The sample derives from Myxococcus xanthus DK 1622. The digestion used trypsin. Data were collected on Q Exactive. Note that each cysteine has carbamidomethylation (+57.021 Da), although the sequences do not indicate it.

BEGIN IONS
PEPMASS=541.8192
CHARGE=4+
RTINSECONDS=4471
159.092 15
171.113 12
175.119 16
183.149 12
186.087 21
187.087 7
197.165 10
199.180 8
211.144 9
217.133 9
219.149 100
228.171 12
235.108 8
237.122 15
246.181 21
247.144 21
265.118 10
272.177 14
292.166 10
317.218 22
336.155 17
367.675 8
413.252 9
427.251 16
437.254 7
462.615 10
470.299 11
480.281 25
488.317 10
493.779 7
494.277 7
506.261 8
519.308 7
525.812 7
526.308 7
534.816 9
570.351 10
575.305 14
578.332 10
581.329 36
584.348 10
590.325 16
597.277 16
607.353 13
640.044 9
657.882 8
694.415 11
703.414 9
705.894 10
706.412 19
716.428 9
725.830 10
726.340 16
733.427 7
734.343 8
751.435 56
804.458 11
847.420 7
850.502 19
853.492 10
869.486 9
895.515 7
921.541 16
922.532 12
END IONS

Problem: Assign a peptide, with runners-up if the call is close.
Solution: FVKLLDHVYKAVGLTYAVK (0.99)

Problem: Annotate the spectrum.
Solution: 246.18 y2, 317.22 y3, 480.28 y4, 581.33 y5, 694.42 y6, 751.44 y7, 850.50 y8, 921.54 y9, 895.52 y16 2+, 640.04 y17 3+, 247.14 b2, 716.43 b6, 853.49 b7, 427.25 b7 2+, 657.88 b11 2+, 228.17 y2-H2O, 733.43 y7-H2O, 219.15 a2, 171.11 int AV, 235.11 int YA, 237.12 int TY-CO, 265.12 int TY, 292.17 int YK, 336.16 int TYA, 470.30 int KLLD

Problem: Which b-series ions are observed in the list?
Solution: b2, b6, b7 and b11.

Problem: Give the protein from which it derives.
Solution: Threonine--tRNA ligase (thrS, Q1D6E3), residues 408 to 426.